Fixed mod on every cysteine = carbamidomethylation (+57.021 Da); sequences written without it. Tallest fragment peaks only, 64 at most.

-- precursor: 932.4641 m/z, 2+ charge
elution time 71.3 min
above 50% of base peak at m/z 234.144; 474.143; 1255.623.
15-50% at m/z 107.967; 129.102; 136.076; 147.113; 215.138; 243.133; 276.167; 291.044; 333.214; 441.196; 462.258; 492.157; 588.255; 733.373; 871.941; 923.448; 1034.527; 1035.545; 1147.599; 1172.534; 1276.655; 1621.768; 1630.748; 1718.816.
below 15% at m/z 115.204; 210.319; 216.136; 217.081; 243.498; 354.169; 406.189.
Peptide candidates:
- ELSEEELTSLRDEVSK: confident, 99%
Molecular formula: C77H130N20O33 | Mass error: +1.5 ppm | Backbone bonds with an ion: 8 of 15 | Neutral mass: 1862.914 Da | Order not shown by the fragments: E1-L2, S3-E5, E6-L7, T8-L10, R11-D12
Fragment annotation: 129.102 y1-H2O+; 147.113 y1+; 215.138 a2+; 216.136 y2-H2O+; 217.081 SE internal; 234.144 y2+; 243.133 b2+; 333.214 y3+; 441.196 b4-H2O+; 462.258 y4+; 588.255 b5+; 733.373 y6+; 923.448 prec-H2O++; 1034.527 y9+; 1276.655 y11+; 1621.768 y14+; 1630.748 b14+

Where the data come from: Organisms in this study: Physcomitrium patens and Arabidopsis thaliana. Digestion: trypsin. The peptides were measured on Q Exactive.